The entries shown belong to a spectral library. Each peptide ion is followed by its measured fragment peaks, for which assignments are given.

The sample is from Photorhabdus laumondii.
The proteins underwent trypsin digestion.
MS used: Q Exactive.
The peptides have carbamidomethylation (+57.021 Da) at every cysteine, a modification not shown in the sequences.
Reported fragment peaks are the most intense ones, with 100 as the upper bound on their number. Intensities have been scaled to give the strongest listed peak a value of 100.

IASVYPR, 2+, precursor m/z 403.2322
69.0707	2	?
70.0660	3	Imm-P
72.0816	5	Imm-V
84.0815	2	?
86.0971	100	Imm-L/I
110.0719	2	?
120.0811	7	?
129.1026	2	?
136.0757	6	Imm-Y
141.1026	1	?
147.1129	2	?
157.1337	22	a_2
159.0762	1	AS internal
159.1131	3	SV-CO internal
175.1192	5	y_1
185.1286	14	b_2
187.1081	1	SV internal
187.1443	2	?
233.1650	5	?
254.1508	2	b_3-H2O
255.1453	7	y_2-NH3
272.1723	4	y_2
301.1139	2	?
372.1893	1	?
418.2096	1	y_3-NH3
431.2613	1	?
435.2350	8	y_3
534.3033	4	?
546.2883	7	?
592.2533	2	?
621.3359	31	y_5
674.3615	2	y_6-H2O
692.3721	16	y_6
693.3646	10	y_6+i
Certainty: near certain

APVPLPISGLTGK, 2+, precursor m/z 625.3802
87.0558	2	?
87.1004	1	?
101.0714	2	?
102.0556	2	?
104.0533	1	?
110.0718	12	?
120.0812	33	?
129.1025	7	y_1-H2O
130.0865	2	y_1-NH3
136.0761	4	?
141.1024	32	a_2
143.1178	1	GL-CO internal
147.1129	4	y_1
157.1338	4	?
169.0974	100	b_2
169.1336	10	PV-CO internal
171.1129	2	GL internal
173.1281	1	IS-CO internal
175.1193	7	?
183.1142	3	IS-H2O internal
183.1494	34	PL-CO internal
185.1285	2	?
185.1651	1	?
186.1243	2	y_2-H2O
187.1080	2	y_2-NH3
187.1438	2	LT-CO internal
197.1288	10	PV internal
199.1076	2	?
200.1402	2	?
201.1240	2	IS internal
204.1347	3	y_2
211.1443	25	PL internal
215.1393	2	LT internal
217.1371	1	?
219.1495	2	?
233.1649	1	?
240.1708	6	a_3
250.1554	3	b_3-H2O
251.1516	2	?
257.1388	1	?
267.1492	10	?
268.1664	23	b_3
282.1814	2	?
285.1355	2	?
295.1436	4	?
298.1766	2	PIS internal
302.0990	1	?
305.1822	4	y_3
308.1982	1	PLP internal
310.2128	2	VPL internal
336.2290	1	?
355.1981	2	PISG internal
365.2198	4	b_4
373.2578	2	?
386.7320	25	y_8^2
391.1955	2	?
401.1671	2	?
421.2822	2	PLPI internal
440.2864	2	?
443.2740	2	y_9^2
450.3122	3	a_5
468.2836	5	PISGL internal
475.2880	4	y_5
478.3063	3	b_5
491.8012	9	y_10^2
504.2791	1	?
532.7967	1	?
533.2985	2	?
541.3331	3	y_11^2
551.3196	2	?
552.2430	2	?
562.3201	12	y_6
565.3353	2	PLPISG internal
569.3306	3	PISGLT internal
605.3248	4	?
644.3643	1	?
650.4263	2	?
651.3116	1	?
675.4071	2	y_7
678.4204	4	?
704.3969	5	?
739.8873	2	?
754.4509	3	y_8-H2O
761.4565	2	?
772.4565	81	y_8
779.4696	3	?
789.4208	1	?
789.9088	2	?
885.5422	8	y_9
927.5264	12	?
964.5800	2	y_10-H2O
966.4805	3	?
982.5939	89	y_10
1081.6620	10	y_11
Certainty: near certain

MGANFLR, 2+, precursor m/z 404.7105
61.0116	8	?
70.0660	4	?
72.0816	20	?
74.0609	19	?
84.0452	2	?
84.0816	3	?
86.0972	16	Imm-L/I
87.0560	4	Imm-N
88.0401	1	?
101.0716	2	GA-CO internal
104.0534	100	Imm-M
110.0718	3	?
113.0714	1	?
116.0534	2	?
120.0812	5	Imm-F
129.0660	1	GA internal
129.1026	6	?
130.0866	2	?
141.0660	2	?
144.0481	2	?
147.1129	4	?
157.1340	6	?
158.0926	1	y_1-NH3
159.0765	2	?
161.0745	6	a_2
166.0612	2	?
175.1193	13	y_1
185.1288	2	?
186.0876	2	AN internal
189.0696	21	b_2
200.1395	2	?
204.1344	7	?
223.1553	2	?
234.1240	2	?
243.1091	2	GAN internal
251.1506	8	?
260.1057	3	b_3
263.1398	1	?
271.1769	2	y_2-NH3
280.6375	2	?
288.2035	4	y_2
294.1813	2	?
319.1623	5	?
358.1978	1	?
362.1815	2	?
364.2344	4	?
369.6946	2	?
380.7096	4	?
390.1761	1	GANF internal
396.1970	3	parent-NH3^2
420.2108	2	?
435.2716	6	y_3
449.2492	1	?
459.2196	1	?
477.2317	4	?
532.2856	3	y_4-NH3
534.3411	4	?
549.3163	11	y_4
560.2724	2	?
578.2755	2	?
620.3524	12	y_5
623.3077	3	?
660.3473	3	y_6-NH3
677.3738	56	y_6
687.3577	3	?
Certainty: near certain

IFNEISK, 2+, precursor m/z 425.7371
69.0707	4	?
70.0660	2	?
72.0816	3	?
84.0815	3	Imm-K-NH3
86.0972	100	Imm-L/I
104.0536	1	?
120.0812	19	Imm-F
129.1026	4	y_1-H2O
130.0866	2	y_1-NH3
136.0762	2	?
143.1182	1	?
147.1130	4	y_1
175.1190	1	?
216.0986	1	NE-CO internal
216.1344	2	y_2-H2O
233.1652	20	a_2
234.1455	11	y_2
244.0931	8	NE internal
261.1599	4	b_2
262.1190	4	FN internal
347.2291	6	y_3
357.1769	4	NEI internal
391.1616	9	FNE internal
444.2103	1	NEIS internal
476.2706	3	y_4
504.2454	2	b_4
573.2828	2	y_5-NH3
590.3149	18	y_5
720.3597	1	y_6-NH3
737.3830	21	y_6
Certainty: near certain

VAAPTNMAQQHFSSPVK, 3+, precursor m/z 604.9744
129.1025	7	y_1-H2O
130.0866	9	y_1-NH3
141.1024	7	AP-CO internal
143.1181	39	a_2
147.1130	14	y_1
169.0973	6	AP internal
169.1339	4	PV-CO internal
171.1130	100	b_2
181.0977	3	PT-H2O internal
197.1288	8	PV internal
199.1081	9	PT internal
216.0984	4	TN internal
218.0963	2	NM-CO internal
242.1499	14	b_3
246.0913	3	NM internal
246.1820	2	y_2
295.1402	5	PTN-H2O internal
313.1508	13	PTN internal
317.1282	2	NMA internal
343.2345	15	y_3
347.1392	2	TNM internal
368.1936	2	?
384.1891	2	APTN internal
401.2176	2	y_7^2
416.1978	3	?
418.1756	2	TNMA internal
430.2665	8	y_4
439.2314	2	?
440.7109	2	?
444.1924	5	PTNM internal
445.1888	2	NMAQ internal
454.7080	2	?
498.2055	2	?
515.2280	6	PTNMA internal
517.2990	11	y_5
518.9175	3	?
519.2513	4	?
520.2717	2	y_9-H2O^2
520.7692	2	y_9-H2O^2+i
524.5935	43	y_14^3
528.2392	2	?
529.2721	2	y_9^2
548.2725	5	y_15^3
564.7943	11	y_10^2
569.2448	2	?
586.2664	2	?
597.2639	2	?
606.7689	4	?
615.2732	3	?
630.3131	12	y_11^2
632.7822	2	?
635.3054	2	?
641.7872	2	?
642.2936	2	?
643.2867	3	PTNMAQ internal
654.7988	2	?
663.7972	2	?
664.3697	13	y_6
670.3113	2	?
678.8259	4	y_12-NH3^2
687.3359	22	y_12^2
692.8207	2	?
699.3322	3	?
713.3311	4	?
713.8417	2	?
721.3455	2	?
728.8557	4	y_13-H2O^2
729.3491	5	y_13-NH3^2
733.8490	2	?
737.8593	27	y_13^2
742.8527	6	?
743.3490	8	?
768.3669	2	?
769.3674	2	?
771.3524	2	?
777.3827	5	y_14-H2O^2
777.8757	8	y_14-NH3^2
786.3860	47	y_14^2
801.4263	15	y_7
813.3922	3	y_15-NH3^2
813.9047	2	y_15-NH3^2+i
821.9033	13	y_15^2
857.4167	4	y_16^2
908.3999	3	?
912.4572	4	y_8-NH3
929.4856	11	y_8
1040.5188	4	y_9-NH3
1055.4742	2	?
1057.5441	13	y_9
1128.5812	19	y_10
1132.4982	2	?
1142.5040	2	?
1211.5427	2	?
1212.5288	2	?
1229.5409	3	?
1259.6259	6	y_11
1300.5989	2	?
1373.6663	5	y_12
1425.6742	2	?
1474.7223	4	y_13
Certainty: near certain

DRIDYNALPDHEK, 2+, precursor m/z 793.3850
110.0717	32	Imm-H
129.1022	4	y_1-H2O
130.0863	2	y_1-NH3
147.1129	4	y_1
213.0870	2	PD internal
239.1132	1	HE-CO internal
240.1342	2	?
249.0980	2	HE-H2O internal
255.1091	8	b_2-NH3
258.1448	13	y_2-H2O
267.1089	15	HE internal
272.1355	7	b_2
276.1558	13	y_2
285.1189	4	?
322.1516	11	?
332.1353	1	?
350.1460	11	PDH internal
382.1370	1	DHE internal
385.2203	4	b_3
395.2043	4	y_3-H2O
410.1328	4	?
413.2145	51	y_3
424.6986	3	b_7^2
451.1924	4	?
461.1770	1	?
479.1882	16	PDHE internal
483.2208	3	b_4-NH3
493.2046	1	?
497.1977	5	?
500.2464	28	b_4
528.2446	4	y_4
598.2946	2	?
607.2839	17	y_5-H2O
625.2946	78	y_5
632.8066	2	?
641.8126	19	?
655.8102	27	b_11^2
662.8198	3	?
663.3202	7	?
706.3342	13	?
711.3270	4	b_12-H2O^2
711.8229	6	b_12-NH3^2
720.3319	50	b_12^2
726.8710	4	y_12-H2O^2
727.3627	5	y_12-NH3^2
729.3350	18	?
735.8709	35	y_12^2
738.3798	7	y_6
762.8752	1	?
770.8884	1	?
775.3743	3	?
775.8685	7	?
777.3479	5	b_6
784.3794	54	parent-H2O^2
784.8774	64	parent-NH3^2
809.4142	4	y_7
820.3955	5	a_7
831.3630	2	b_7-NH3
846.4468	5	?
848.3903	23	b_7
923.4562	3	y_8
933.4798	24	a_8
944.4502	2	b_8-NH3
961.4749	100	b_8
1058.5206	6	b_9
1069.5127	1	?
1075.5569	2	?
1086.5194	15	y_9
1101.5649	1	?
1173.5558	60	b_10
1201.5553	3	y_10
1310.6172	10	b_11
1314.6230	4	y_11
1440.6859	1	?
1457.6678	1	?
Certainty: near certain